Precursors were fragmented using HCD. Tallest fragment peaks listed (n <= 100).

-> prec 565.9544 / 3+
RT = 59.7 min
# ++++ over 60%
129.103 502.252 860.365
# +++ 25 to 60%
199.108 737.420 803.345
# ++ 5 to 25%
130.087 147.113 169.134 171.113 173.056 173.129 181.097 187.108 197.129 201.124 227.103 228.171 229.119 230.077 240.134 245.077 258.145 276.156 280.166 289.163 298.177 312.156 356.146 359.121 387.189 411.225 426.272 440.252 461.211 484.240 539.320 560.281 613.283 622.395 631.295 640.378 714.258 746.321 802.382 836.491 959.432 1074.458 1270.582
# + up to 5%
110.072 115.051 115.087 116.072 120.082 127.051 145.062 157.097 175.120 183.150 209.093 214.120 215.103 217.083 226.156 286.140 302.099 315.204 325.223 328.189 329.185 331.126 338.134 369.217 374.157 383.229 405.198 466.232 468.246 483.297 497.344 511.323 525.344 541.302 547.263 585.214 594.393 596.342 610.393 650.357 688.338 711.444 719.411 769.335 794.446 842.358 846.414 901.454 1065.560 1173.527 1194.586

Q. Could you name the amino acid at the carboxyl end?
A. It is lysine (K).

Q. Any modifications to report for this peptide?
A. No modification to report.

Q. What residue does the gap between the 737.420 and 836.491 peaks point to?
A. Measured gap 99.071 versus residue mass 99.068: a match to valine (V).

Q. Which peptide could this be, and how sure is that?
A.
  PTVKPVDVGGDEPEEK, 99%

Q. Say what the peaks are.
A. 115.05 [int(GG)]; 129.10 [y1-18]; 130.09 [y1-17]; 145.06 [int(GD-28)]; 147.11 [y1]; 157.10 [int(VG)]; 169.13 [int(PV-28)]; 171.11 [a2]; 173.06 [int(GD)]; 173.13 [int(TV-28)]; 181.10 [b2-18]; 187.11 [int(VD-28)]; 197.13 [int(PV)]; 199.11 [b2]; 201.12 [int(TV)]; 209.09 [int(EP-18)]; 214.12 [int(VGG)]; 215.10 [int(VD)]; 217.08 [int(DE-28)]; 226.16 [int(KP)]; 227.10 [int(EP)]; 228.17 [int(VK)]; 230.08 [int(GGD)]; 245.08 [int(DE)]; 258.15 [y2-18]; 276.16 [y2]; 280.17 [b3-18]; 298.18 [b3]; 302.10 [int(GDE)]; 312.16 [int(PVD)]; 325.22 [int(VKP)]; 338.13 [int(EPE-18)]; 356.15 [int(EPE)]; 359.12 [int(GGDE)]; 369.22 [b7^2+]; 387.19 [y3-18]; 405.20 [y3]; 411.23 [int(PVDV)]; 426.27 [b4]; 440.25 [int(KPVD)]; 468.25 [int(PVDVG)]; 484.24 [y4-18]; 502.25 [y4]; 560.28 [prec-17^3+]; 613.28 [y5-18]; 622.40 [b6]; 631.30 [y5]; 719.41 [b7-18]; 737.42 [b7]; 746.32 [y6]; 803.35 [y7]; 836.49 [b8]; 842.36 [y8-18]; 860.37 [y8]; 959.43 [y9]; 1065.56 [b11]; 1074.46 [y10]; 1173.53 [y11]; 1270.58 [y12]